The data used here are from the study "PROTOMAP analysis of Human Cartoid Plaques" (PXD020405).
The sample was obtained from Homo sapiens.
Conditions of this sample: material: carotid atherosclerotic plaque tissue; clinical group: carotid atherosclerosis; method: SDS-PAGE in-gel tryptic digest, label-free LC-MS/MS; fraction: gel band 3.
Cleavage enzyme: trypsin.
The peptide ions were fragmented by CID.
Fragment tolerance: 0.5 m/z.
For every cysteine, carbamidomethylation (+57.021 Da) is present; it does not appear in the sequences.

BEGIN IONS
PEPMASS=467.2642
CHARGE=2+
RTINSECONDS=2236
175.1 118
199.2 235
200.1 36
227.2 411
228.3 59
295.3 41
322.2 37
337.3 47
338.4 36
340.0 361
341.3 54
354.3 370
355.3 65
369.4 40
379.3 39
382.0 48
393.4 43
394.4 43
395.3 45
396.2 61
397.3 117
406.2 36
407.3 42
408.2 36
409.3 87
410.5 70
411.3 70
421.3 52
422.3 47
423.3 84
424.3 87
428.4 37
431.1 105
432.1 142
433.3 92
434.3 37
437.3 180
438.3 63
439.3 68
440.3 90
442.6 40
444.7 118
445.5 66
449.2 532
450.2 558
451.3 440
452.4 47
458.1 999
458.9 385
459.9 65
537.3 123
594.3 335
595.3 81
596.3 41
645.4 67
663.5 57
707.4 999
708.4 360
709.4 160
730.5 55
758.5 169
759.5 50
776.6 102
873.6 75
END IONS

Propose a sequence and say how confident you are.
1. IILGGSM[+15.9949]AR: confident, 98%

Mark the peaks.
175.1 [y1], 199.2 [a2], 227.2 [b2], 322.2 [b3-H2O], 354.3 [y7 2+], 379.3 [b4-H2O], 397.3 [b4], 458.1 [parent-H2O 2+], 537.3 [y5], 594.3 [y6], 595.3 [y6 M+1], 707.4 [y7], 708.4 [y7 M+1]

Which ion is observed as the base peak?
The peak at m/z 458.1 is parent-H2O 2+: the whole peptide after loss of water.

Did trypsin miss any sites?
No missed sites.